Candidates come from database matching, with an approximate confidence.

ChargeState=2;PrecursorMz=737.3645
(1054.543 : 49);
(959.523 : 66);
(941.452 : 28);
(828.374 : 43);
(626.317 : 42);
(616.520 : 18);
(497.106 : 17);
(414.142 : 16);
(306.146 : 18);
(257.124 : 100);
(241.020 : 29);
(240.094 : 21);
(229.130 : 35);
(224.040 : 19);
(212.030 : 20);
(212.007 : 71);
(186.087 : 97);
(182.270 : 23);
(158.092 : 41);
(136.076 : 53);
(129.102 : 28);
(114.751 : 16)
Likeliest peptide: NAAYLISN[Deamidated]GYGTTK (90%)
Calculated monoisotopic mass: 1472.7147 Da; Intensity explained: 65%; Backbone bonds with an ion: 6 of 13; From protein: Uncharacterized protein YpbG (ypbG, P50733); Residues: 226-239; Protein's organism: Bacillus subtilis; Stretches of unproven order: N1-A2, S7-N8, G9-K14
Interpreted peaks:
(1054.543 : 49) y10+;
(959.523 : 66) unknown;
(941.452 : 28) y9+;
(828.374 : 43) y8+;
(626.317 : 42) y6+;
(616.520 : 18) unknown;
(497.106 : 17) unknown;
(414.142 : 16) unknown;
(306.146 : 18) internal-AAY;
(257.124 : 100) b3+;
(241.020 : 29) unknown;
(240.094 : 21) b3-NH3+;
(229.130 : 35) a3+;
(224.040 : 19) unknown;
(212.030 : 20) unknown;
(212.007 : 71) unknown;
(186.087 : 97) b2+;
(182.270 : 23) unknown;
(158.092 : 41) a2+;
(136.076 : 53) immonium Y;
(129.102 : 28) y1-H2O+;
(114.751 : 16) unknown

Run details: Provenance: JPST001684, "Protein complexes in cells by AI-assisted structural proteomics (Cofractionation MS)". The specimen is from Bacillus subtilis subsp. subtilis str. 168. Experimental condition: strain: 168. The protease here was trypsin. Instrument | Q Exactive.